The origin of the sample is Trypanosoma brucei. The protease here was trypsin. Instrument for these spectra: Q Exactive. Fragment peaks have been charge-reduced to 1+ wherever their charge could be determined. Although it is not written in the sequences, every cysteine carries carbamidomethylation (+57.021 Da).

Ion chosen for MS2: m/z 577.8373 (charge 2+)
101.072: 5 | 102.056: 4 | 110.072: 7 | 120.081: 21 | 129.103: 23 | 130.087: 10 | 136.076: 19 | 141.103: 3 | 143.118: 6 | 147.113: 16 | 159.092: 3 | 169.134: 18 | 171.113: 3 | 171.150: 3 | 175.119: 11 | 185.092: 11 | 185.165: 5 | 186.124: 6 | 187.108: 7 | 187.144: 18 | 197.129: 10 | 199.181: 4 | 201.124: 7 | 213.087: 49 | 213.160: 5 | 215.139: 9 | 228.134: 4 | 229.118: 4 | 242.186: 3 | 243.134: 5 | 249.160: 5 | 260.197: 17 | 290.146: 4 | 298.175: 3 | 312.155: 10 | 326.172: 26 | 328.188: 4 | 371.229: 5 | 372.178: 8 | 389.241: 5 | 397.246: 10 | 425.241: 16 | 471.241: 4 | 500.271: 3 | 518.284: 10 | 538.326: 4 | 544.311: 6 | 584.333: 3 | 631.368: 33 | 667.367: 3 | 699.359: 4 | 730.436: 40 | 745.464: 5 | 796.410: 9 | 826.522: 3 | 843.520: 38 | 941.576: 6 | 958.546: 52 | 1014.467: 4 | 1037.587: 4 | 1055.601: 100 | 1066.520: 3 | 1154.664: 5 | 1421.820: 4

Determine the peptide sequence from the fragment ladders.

The precursor is at m/z 577.8373, its charge is 2+, and its neutral mass is 1153.660 Da.

Starting from water plus a proton (19.018), the y series reads from the C-terminus:
y1 147.113: +128.095 = K
y2 260.197: +113.084 = L/I
y3 389.241: +129.044 = E
y4 518.284: +129.043 = E
y5 631.368: +113.084 = L/I
y6 730.436: +99.068 = V
y7 843.520: +113.084 = L/I
y8 958.546: +115.026 = D
y9 1055.601: +97.055 = P
From the final y ion to the whole peptide (MH+): 99.07 = V

b series (read from the N-terminus; start 1.007, a proton):
b2 197.129: +196.122 = a gap consistent with P + V
b3 312.155: +115.026 = D
b4 425.241: +113.086 = L/I

Peptide: VPDIVLEELK | calculated mass: 1153.659 Da. The ladders do not distinguish L from I.

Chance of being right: 99%
Fragment annotation:
147.11,y(1)
260.20,y(2)
389.24,y(3)
518.28,y(4)
631.37,y(5)
730.44,y(6)
843.52,y(7)
958.55,y(8)
1055.60,y(9)
197.13,b(2)
312.16,b(3)
425.24,b(4)
129.10,y(1)-H2O
130.09,y(1)-NH3
242.19,y(2)-H2O
371.23,y(3)-H2O
500.27,y(4)-H2O
1037.59,y(9)-H2O
169.13,a(2)
397.25,a(4)
1154.66,precursor
185.09,internal PD-CO
185.17,internal IV-CO
201.12,internal DI-CO
213.09,internal PD
213.16,internal IV
215.14,internal LE-CO
229.12,internal DI
243.13,internal LE
326.17,internal PDI
328.19,internal DIV
372.18,internal LEE
538.33,internal PDIVL
667.37,internal PDIVLE
102.06,E immonium